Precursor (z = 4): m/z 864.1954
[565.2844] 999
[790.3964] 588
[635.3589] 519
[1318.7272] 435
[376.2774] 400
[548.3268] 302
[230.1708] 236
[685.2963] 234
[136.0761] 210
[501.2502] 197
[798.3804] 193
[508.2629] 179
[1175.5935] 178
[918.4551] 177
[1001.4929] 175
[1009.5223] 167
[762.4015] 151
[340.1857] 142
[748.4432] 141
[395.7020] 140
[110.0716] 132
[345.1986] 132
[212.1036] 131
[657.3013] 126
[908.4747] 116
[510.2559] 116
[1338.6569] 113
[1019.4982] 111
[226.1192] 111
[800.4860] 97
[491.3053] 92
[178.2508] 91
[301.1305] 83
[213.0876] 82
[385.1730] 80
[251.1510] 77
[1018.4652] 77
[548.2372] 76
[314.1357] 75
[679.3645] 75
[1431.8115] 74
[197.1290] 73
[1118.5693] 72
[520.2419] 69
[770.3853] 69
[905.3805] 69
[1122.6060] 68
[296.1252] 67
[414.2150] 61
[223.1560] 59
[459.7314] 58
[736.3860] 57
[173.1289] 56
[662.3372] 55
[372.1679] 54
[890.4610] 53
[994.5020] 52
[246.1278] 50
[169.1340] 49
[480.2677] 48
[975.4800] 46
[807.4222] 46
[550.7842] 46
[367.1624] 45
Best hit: (tmt)-DYGPQQTVGYPDTAYHLPVITC(cam)LSGDK(tmt), confident
Mods: a TMT 6/10/11-plex tag on the N-terminus, carbamidomethylation on C22 and a TMT 6/10/11-plex tag on K27 | Matched intensity: 78% | Backbone bonds with an ion: 20 of 26 | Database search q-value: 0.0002 | Protein match: CO-methylating acetyl-CoA synthase (Dhaf_2797, B8FXA2) | Residues: 46-72
Fragment assignments: {"565.28": "b3", "790.40": "b5", "635.36": "y4", "1318.73": "y10", "376.28": "y1", "548.33": "y3", "230.17": "intact tag", "685.30": "int PDTAYH", "136.08": "imm. Y", "508.26": "b2", "1175.59": "b9", "918.46": "b6", "1001.49": "b7-H2O", "1009.52": "y7", "762.40": "a5", "748.44": "y5", "110.07": "imm. H", "345.20": "b1", "908.47": "y6", "1338.66": "b10", "1019.50": "b7", "226.12": "int PQ", "491.31": "y2", "301.13": "int YH", "213.09": "int PD", "385.17": "int PDTA", "251.15": "int HL", "548.24": "int PDTAY", "314.14": "int PDT", "1431.81": "y11", "197.13": "int PV", "1118.57": "b8", "1122.61": "y8", "296.13": "int PDT-H2O", "414.22": "int YHL", "223.16": "int HL-CO", "662.34": "b4", "372.17": "int AYH", "890.46": "y6-H2O", "169.13": "int PV-CO", "480.27": "a2"}

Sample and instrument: The sample was obtained from Desulfitobacterium hafniense DCB-2. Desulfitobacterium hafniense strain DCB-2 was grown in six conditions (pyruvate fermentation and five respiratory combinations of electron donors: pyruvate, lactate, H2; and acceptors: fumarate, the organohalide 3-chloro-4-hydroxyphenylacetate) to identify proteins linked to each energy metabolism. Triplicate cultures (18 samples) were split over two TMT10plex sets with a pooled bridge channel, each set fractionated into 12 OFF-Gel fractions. Recorded for this sample: strain: DCB-2; material: cells; extract: OFF-Gel peptide fraction; fraction: 02. The proteins were cleaved with trypsin. Tandem mass spectra were obtained on Orbitrap Fusion Lumos by means of HCD fragmentation.